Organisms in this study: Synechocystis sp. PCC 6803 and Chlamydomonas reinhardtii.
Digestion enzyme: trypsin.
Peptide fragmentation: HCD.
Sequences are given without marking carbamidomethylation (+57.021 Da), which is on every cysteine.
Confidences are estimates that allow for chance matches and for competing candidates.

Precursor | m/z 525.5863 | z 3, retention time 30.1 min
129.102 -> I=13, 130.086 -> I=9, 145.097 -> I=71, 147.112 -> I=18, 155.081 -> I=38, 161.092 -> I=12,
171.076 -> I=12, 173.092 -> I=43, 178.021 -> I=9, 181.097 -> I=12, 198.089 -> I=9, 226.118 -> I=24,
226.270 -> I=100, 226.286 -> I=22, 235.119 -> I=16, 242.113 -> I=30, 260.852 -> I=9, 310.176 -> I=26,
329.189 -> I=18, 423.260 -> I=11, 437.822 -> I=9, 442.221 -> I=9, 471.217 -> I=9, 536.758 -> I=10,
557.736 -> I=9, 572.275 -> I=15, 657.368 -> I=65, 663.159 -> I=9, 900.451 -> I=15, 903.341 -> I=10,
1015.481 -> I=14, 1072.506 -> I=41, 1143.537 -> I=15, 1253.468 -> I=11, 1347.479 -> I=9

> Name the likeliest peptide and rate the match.
ATASTAGDQDPHIYK (0.99)

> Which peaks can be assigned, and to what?
y(1)-H2O = 129.102, y(1)-NH3 = 130.086, a(2) = 145.097, y(1) = 147.112, b(2)-H2O = 155.081, b(2) = 173.092, b(3)-H2O = 226.118, int. PH = 235.119, y(2) = 310.176, y(5) 2+ = 329.189, y(3) = 423.260, y(7)-NH3 2+ = 442.221, y(9) 2+ = 536.758, y(10) 2+ = 572.275, y(5) = 657.368, y(7) = 900.451, y(8) = 1015.481, y(9) = 1072.506, y(10) = 1143.537